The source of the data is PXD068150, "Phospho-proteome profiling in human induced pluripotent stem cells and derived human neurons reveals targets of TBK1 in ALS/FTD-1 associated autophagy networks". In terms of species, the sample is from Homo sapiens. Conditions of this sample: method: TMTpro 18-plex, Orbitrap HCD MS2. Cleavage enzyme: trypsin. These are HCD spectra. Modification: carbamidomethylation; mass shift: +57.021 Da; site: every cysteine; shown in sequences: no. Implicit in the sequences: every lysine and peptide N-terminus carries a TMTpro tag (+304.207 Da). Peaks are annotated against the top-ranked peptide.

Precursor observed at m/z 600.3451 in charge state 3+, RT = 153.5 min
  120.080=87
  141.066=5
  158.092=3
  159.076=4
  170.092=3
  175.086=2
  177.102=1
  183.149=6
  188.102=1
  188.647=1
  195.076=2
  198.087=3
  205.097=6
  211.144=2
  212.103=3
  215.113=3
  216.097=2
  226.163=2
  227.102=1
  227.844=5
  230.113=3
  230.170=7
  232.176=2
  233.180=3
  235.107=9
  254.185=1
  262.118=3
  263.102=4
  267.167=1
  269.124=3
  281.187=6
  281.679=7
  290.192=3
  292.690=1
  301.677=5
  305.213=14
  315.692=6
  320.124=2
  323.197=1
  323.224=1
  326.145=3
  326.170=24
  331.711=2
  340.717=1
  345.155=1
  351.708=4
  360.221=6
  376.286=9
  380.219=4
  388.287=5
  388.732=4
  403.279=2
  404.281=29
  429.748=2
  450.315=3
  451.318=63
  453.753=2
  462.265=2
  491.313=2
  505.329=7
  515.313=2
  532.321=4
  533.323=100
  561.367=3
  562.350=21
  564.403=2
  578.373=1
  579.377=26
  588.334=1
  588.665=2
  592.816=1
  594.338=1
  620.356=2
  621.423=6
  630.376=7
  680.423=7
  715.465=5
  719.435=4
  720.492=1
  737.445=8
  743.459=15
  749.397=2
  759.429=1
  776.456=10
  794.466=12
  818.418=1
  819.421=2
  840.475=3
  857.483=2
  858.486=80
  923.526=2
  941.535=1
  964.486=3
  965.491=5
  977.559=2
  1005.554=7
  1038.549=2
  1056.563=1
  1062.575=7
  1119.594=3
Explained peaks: y1 451.318; y1++ 226.163; y2 579.377; y2++ 290.192; y3 680.423; y3++ 340.717; y4 737.445; y5 794.466; y6 941.535; y7 1056.563; b1 404.281; b2 533.323; b3 630.376; b4 743.459; b5 858.486; b6 1005.554; b7 1062.575; b8 1119.594; y2-H2O 561.367; y2-NH3 562.350; y2-NH3++ 281.679; y3-H2O++ 331.711; y4-H2O 719.435; y4-H2O++ 360.221; y5-H2O 776.456; y5-H2O++ 388.732; y6-H2O 923.526; y6-H2O++ 462.265; y7-H2O 1038.549; b2-H2O 515.313; b5-H2O 840.475; a1 376.286; a2 505.329; a4 715.465; a6 977.559; precursor-H2O+++ 594.338; int GT-H2O 141.066; int GT 159.076; int FG-CO 177.102; int PL-CO 183.149; int GGT-H2O 198.087; int FG 205.097; int PL 211.144; int TQ-H2O 212.103; int GGT 216.097; int EP 227.102; int TQ 230.113; int DF-CO 235.107; int FGG 262.118; int DF 263.102; int DFG 320.124; int PLD 326.170; Imm-F 120.080; whole tag 305.213
Suggested sequence: VEPLDFGGTQK - 0.99
Modified residues: only the fixed ones | Chemical formula: C69[13C]14H133N15[15N]4O24 | Theoretical neutral mass: 1798.0122 Da | Matched intensity: 84% | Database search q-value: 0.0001 | Measured neutral mass: 1798.013 Da | Order not shown by the fragments: none
Probably co-isolated: SVEESAGLVGLK (3+, m/z 599.69): b2 491.313; y2 564.403; b3 620.356; y3 621.423; y4 720.492; b4 749.397; b7 964.486